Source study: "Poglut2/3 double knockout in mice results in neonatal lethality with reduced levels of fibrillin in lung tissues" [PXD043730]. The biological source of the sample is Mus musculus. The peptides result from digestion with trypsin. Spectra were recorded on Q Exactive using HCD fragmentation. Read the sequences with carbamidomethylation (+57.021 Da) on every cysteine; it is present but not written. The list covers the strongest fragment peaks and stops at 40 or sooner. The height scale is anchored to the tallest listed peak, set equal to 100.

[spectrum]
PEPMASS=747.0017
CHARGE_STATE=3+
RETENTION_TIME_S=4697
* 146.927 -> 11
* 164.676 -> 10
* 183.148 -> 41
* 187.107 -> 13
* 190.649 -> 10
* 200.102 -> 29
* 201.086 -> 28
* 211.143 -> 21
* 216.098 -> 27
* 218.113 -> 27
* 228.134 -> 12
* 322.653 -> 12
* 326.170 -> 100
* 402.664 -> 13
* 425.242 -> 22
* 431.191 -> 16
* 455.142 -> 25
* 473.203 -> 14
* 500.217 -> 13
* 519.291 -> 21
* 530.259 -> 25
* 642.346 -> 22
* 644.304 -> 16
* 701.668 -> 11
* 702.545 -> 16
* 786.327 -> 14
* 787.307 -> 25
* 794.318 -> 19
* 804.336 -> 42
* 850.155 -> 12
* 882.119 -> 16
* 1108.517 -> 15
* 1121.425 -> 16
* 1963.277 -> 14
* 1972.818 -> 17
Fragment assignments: [(218.113, "y2"), (642.346, "y6"), (216.098, "b2"), (431.191, "b4"), (530.259, "b5"), (644.304, "b6"), (804.336, "b7"), (200.102, "y2-H2O"), (201.086, "y2-NH3"), (786.327, "b7-H2O"), (787.307, "b7-NH3"), (326.170, "internal PLD"), (425.242, "internal PLDV"), (455.142, "internal CFM[+15.9949]"), (500.217, "internal CPIE")]
Candidates:
#1 TNTNVNCPIECFM[+15.9949]PLDVQA (likely, 75%)
#2 TNTNVNCP[+15.9949]IECFMPLDVQA (long shot, 15%)
Source protein: Fibronectin (Fn1, P11276) | Position in protein: 2452-2470 | Precursor neutral mass: 2237.983 Da